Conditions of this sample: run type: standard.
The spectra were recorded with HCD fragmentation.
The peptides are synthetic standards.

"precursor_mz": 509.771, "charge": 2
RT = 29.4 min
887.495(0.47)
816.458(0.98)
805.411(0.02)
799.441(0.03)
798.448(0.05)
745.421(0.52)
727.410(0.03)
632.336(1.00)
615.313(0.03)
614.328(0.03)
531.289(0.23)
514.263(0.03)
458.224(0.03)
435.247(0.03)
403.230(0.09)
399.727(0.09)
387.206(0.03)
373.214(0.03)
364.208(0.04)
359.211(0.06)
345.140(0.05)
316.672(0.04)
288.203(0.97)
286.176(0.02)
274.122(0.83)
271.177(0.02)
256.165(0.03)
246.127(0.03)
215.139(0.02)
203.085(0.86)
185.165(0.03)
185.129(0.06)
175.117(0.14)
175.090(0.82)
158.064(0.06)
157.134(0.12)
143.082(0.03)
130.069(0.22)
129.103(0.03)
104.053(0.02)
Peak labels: 175.117 [y1 +R], 288.203 [y2 +I], 403.230 [y3 +D], 531.289 [y4 +Q], 632.336 [y5 +T], 316.672 [y5 2+], 745.421 [y6 +L], 373.214 [y6 2+], 816.458 [y7 +A], 887.495 [y8 +A], 203.085 [b2 +MA], 274.122 [b3 +A], 387.206 [b4 +L], 271.177 [y2-NH3], 514.263 [y4-NH3], 614.328 [y5-H2O], 615.313 [y5-NH3], 727.410 [y6-H2O], 364.208 [y6-H2O 2+], 798.448 [y7-H2O], 399.727 [y7-H2O 2+], 435.247 [y8-H2O 2+], 175.090 [a2], 246.127 [a3], 359.211 [a4], 143.082 [int. AA], 157.134 [int. AL-CO], 185.129 [int. AL], 215.139 [int. LT], 256.165 [int. AAL], 286.176 [int. ALT], 345.140 [int. TQD], 458.224 [int. LTQD], 104.053 [imm(M)]
Candidates:
- MAALTQDIR 99%
Calculated monoisotopic mass: 1017.5277 Da; Residues whose order the peaks leave open: none